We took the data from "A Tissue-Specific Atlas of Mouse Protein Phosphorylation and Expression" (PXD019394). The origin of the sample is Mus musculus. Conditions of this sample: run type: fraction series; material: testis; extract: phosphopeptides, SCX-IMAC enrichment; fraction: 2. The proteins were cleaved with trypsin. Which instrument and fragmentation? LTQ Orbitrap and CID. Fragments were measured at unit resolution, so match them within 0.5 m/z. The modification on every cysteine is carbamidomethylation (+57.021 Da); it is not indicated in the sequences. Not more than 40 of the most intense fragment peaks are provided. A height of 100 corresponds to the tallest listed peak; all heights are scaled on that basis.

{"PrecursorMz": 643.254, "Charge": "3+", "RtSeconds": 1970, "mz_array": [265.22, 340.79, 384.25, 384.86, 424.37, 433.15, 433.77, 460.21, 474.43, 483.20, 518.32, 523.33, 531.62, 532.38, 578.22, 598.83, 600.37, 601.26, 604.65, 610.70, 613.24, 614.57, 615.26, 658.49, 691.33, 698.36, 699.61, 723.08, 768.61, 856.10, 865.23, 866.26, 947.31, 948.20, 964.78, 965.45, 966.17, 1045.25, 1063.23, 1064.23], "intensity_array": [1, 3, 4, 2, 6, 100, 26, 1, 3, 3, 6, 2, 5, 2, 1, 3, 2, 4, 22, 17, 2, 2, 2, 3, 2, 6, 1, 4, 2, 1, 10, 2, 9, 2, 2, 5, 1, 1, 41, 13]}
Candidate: TS(ph)SKESS(ph)PVPS(ph)PTLDR
Confidence: 35%
Competing matches: TSS(ph)KESS(ph)PVPS(ph)PTLDR - 25%; T(ph)SSKESS(ph)PVPS(ph)PTLDR - 20%
Annotated peaks, assuming the first: 601.26 -> y5, 865.23 -> y7 +PS(ph), 433.15 -> y7++, 658.49 -> y11++, 723.08 -> y12++ +E, 1063.23 -> b9, 384.25 -> y7-H3PO4++, 965.45 -> b9-H3PO4, 433.77 -> b8-H3PO4++ or y8-H3PO4++, 947.31 -> y8-NH3 or b8-NH3, 610.70 -> precursor-H3PO4+++, 1064.23 -> b9 isotope